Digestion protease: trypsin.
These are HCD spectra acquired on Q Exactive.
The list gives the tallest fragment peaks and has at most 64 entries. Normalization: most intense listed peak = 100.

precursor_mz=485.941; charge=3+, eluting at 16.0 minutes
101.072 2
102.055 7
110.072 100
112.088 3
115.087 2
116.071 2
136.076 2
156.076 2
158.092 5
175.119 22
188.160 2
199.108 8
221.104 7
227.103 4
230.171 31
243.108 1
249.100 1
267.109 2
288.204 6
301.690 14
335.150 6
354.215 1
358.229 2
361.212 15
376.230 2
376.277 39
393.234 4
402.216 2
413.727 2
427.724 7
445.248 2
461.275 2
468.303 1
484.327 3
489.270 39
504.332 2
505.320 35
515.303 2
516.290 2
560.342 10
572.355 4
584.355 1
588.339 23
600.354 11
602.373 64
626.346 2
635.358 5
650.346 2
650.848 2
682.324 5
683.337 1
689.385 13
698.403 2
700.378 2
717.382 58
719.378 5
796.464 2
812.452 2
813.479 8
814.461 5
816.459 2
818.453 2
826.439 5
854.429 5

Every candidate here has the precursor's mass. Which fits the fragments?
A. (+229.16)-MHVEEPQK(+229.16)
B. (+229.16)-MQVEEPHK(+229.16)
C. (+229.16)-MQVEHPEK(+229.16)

C
The b and y ions that match come to 3 for A, 5 for B and 9 for C.

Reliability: 0.99
Peak annotations: 376.277 -> y1 | 505.320 -> y2 | 602.373 -> y3 | 301.690 -> y3 2+ | 361.212 -> b1 | 489.270 -> b2 | 588.339 -> b3 | 717.382 -> b4 | 427.724 -> b5 2+ | 461.275 -> a2 | 560.342 -> a3 | 689.385 -> a4 | 199.108 -> internal PE-CO | 227.103 -> internal PE | 249.100 -> internal EH-H2O | 267.109 -> internal EH | 101.072 -> immonium Q | 102.055 -> immonium E | 110.072 -> immonium H | 230.171 -> whole tag